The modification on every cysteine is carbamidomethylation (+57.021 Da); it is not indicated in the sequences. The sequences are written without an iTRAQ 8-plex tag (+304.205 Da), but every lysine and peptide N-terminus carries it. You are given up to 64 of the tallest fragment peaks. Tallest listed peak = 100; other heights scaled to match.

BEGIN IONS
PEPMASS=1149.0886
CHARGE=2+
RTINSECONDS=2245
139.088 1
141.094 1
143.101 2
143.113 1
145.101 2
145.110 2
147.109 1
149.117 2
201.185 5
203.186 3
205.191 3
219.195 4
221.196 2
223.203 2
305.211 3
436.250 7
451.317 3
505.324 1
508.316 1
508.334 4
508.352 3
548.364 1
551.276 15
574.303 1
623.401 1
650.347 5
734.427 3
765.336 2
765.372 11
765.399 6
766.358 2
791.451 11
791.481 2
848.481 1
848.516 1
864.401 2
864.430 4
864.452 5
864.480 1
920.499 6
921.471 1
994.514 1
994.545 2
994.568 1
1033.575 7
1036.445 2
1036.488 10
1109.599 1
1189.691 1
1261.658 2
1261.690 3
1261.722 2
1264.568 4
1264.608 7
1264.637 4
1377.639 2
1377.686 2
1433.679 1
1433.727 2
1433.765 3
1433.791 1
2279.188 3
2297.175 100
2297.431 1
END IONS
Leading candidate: MDVDVGDIDIEGPEGK (prob. 0.99)
Modified residues: only the fixed ones | Formula: C84[13C]14H161N23[15N]2O35S | Bond coverage: 13 of 15 | Protein: AHNAK nucleoprotein (AHNAK, A0ABI8ARF9) | Location: 1541-1556 | Protein's organism: Felis catus | Stretches of unproven order: I8-D9, P13-E14
Annotated peaks: intact tag = 305.211, b1 = 436.250, y1 = 451.317, y2 = 508.334, b2 = 551.276, b3 = 650.347, y4 = 734.427, b4 = 765.372, y5 = 791.451, b5 = 864.452, y6 = 920.499, b6 = 921.471, y7 = 1033.575, b7 = 1036.488, y9 = 1261.690, b9 = 1264.608, b10 = 1377.686, y11 = 1433.727, precursor = 2297.175

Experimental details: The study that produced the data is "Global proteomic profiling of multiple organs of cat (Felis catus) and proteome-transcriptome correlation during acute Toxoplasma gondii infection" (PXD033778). Species of origin: Felis catus. The protease used was trypsin. The experiment used TripleTOF 5600 as its mass spectrometer.